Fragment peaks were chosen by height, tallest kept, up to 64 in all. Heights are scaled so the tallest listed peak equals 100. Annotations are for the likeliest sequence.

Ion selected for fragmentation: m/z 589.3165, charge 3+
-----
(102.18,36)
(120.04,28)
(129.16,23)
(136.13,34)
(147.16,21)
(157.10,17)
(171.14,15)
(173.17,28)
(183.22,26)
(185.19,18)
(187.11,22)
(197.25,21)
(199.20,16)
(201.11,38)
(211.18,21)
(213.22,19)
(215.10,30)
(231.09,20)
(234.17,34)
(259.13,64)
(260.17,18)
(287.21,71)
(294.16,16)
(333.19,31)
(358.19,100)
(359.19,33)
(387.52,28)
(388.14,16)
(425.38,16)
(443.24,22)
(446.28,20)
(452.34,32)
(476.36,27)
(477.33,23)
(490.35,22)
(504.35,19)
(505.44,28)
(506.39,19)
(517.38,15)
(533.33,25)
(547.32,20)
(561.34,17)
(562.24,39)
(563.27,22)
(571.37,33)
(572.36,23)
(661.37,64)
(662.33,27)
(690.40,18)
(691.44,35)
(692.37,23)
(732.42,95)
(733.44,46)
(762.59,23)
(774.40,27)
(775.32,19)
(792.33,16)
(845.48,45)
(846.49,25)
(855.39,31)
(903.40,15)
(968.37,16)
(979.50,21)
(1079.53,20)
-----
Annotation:
* 147.16 = y1
* 234.17 = y2
* 333.19 = y3
* 446.28 = y4
* 547.32 = y5
* 661.37 = y6
* 732.42 = y7
* 845.48 = y8
* 287.21 = b2
* 358.19 = b3
* 562.24 = b5
* 691.44 = b6
* 792.33 = b7
* 774.40 = b7-H2O
* 903.40 = b8-H2O
* 452.34 = b8-H2O^2
* 259.13 = a2
* 120.04 = imm F
* 359.19 = b3 13C
* 662.33 = y6 13C
* 733.44 = y7 13C
* 846.49 = y8 13C
Candidate sequences:
* [+26.0157]-FLAFGETELANTLVSK: 0.85
Explained intensity: 48%
Bonds covered: 13 of 15
Order not fixed by the main ion series: F1-L2, F4-G5

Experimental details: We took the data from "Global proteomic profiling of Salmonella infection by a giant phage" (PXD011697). Sample details: organism: Salmonella enterica serovar Typhimurium; material: cells; medium: M9CA medium with glucose. Proteolytic enzyme: trypsin. The mass spectrometer was Orbitrap Fusion Lumos. Fragment tolerance: 0.5 m/z.